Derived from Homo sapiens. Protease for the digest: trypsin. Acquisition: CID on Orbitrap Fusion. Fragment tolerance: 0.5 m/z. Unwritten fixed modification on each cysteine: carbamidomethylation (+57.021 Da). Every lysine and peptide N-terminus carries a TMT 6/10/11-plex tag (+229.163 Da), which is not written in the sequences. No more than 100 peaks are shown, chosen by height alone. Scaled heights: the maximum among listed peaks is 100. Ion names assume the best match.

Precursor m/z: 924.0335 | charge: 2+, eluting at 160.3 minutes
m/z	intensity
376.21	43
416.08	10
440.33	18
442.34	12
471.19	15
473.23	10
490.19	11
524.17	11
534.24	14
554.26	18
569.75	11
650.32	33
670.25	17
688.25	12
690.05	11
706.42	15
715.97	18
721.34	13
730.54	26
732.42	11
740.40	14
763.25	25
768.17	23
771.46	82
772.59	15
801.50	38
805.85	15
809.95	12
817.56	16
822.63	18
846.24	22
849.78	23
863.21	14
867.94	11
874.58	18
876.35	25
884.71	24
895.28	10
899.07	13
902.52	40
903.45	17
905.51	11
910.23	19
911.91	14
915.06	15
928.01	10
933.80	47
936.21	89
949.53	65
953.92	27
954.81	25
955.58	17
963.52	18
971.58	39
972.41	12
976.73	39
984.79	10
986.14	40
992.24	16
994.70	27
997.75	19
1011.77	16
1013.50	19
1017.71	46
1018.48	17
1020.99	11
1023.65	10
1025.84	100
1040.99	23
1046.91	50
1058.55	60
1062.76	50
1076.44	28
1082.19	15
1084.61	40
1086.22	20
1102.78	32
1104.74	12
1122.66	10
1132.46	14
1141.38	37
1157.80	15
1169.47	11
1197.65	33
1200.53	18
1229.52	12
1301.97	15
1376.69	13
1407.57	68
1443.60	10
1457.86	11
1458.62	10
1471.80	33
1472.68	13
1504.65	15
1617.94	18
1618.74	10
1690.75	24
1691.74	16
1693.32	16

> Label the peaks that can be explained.
376.21: y1, 490.19: y2, 771.46: y5, 971.58: y7, 1084.61: y8, 1197.65: y9, 1457.86: y11, 650.32: b3, 763.25: b4, 876.35: b5, 963.52: b6, 1076.44: b7, 1471.80: b11, 473.23: y2-NH3, 1058.55: b7-H2O, 915.06: precursor-H2O²⁺, 772.59: y5 isotope, 972.41: y7 isotope, 1472.68: b11 isotope

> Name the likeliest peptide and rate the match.
CMELISLPLANK 0.99